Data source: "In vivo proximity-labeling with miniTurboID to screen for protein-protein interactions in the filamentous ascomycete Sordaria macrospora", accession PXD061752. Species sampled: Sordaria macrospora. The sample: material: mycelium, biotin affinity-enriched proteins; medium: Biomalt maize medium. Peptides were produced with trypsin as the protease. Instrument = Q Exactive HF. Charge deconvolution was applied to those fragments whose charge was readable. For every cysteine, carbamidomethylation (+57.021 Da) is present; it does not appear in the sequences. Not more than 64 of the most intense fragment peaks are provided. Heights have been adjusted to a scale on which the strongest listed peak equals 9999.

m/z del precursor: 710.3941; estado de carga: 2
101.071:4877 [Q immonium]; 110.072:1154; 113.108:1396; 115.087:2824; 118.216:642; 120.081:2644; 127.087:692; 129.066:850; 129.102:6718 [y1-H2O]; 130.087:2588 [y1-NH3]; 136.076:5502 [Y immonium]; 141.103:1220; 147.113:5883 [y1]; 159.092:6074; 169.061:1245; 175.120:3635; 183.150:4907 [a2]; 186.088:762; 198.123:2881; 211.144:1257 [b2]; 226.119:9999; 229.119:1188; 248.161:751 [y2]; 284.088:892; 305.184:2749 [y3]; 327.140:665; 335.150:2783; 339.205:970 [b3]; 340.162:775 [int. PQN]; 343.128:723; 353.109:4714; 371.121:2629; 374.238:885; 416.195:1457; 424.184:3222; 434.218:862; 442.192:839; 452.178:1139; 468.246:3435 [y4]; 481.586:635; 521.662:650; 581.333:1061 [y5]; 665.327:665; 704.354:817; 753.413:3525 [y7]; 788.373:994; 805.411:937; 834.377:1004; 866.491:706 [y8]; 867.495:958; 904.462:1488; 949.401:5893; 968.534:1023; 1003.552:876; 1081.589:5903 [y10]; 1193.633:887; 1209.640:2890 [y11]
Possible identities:
1. LPQNTLTALYGTK (99%)
Theoretical neutral mass: 1418.7769 Da
Precursor error: -2.3 ppm
Intensity explained: 42%
Cleavages seen: 9 of 12
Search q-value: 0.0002
Protein: phospholipase D (SMACR_01005, A0A8S8ZX31)
Organism: Sordaria macrospora
Observed mass: 1418.774 Da